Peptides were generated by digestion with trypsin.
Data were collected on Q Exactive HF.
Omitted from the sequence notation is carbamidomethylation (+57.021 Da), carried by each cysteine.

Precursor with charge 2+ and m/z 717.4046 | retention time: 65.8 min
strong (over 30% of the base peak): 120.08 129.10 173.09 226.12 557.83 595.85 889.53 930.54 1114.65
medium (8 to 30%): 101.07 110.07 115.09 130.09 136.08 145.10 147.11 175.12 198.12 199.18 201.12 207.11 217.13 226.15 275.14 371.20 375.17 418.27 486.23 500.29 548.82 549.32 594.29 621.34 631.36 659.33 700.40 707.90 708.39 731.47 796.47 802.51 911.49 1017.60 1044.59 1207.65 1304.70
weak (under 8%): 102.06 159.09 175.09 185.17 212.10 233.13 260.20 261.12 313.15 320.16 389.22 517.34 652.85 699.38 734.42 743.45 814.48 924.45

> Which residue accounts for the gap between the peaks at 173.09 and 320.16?
The residue mass of phenylalanine (F) is 147.07, which matches the gap of 147.07.

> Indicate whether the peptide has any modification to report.
Nope.

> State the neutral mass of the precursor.
In daltons, 1432.795, from (m/z − 1.00728) × 2.

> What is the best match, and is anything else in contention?
TAFPQSATLVTGLK (99%)

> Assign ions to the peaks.
y1 147.11 | y2 260.20 | y4 418.27 | y5 517.34 | y7 731.47 | y8 802.51 | y9 889.53 | y10 1017.60 | y11 1114.65 | y11++ 557.83 | y12++ 631.36 | b2 173.09 | b3 320.16 | y1-H2O 129.10 | y1-NH3 130.09 | y10-H2O++ 500.29 | y11-H2O++ 548.82 | y11-NH3++ 549.32 | a2 145.10 | p-H2O++ 708.39 | int(PQ-CO) 198.12 | int(VT) 201.12 | int(PQ) 226.12 | int(PQS) 313.15 | Imm-Q 101.07 | Imm-F 120.08

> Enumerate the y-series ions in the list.
y1, y2, y4, y5, y7, y8, y9, y10, y11 and y12.

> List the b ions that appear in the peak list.
b2 and b3.

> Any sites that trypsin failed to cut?
There are none.

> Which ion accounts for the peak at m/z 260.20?
Ion: y2. m/z: 260.20. Corresponds to the last 2 residues (LK), charge 1+.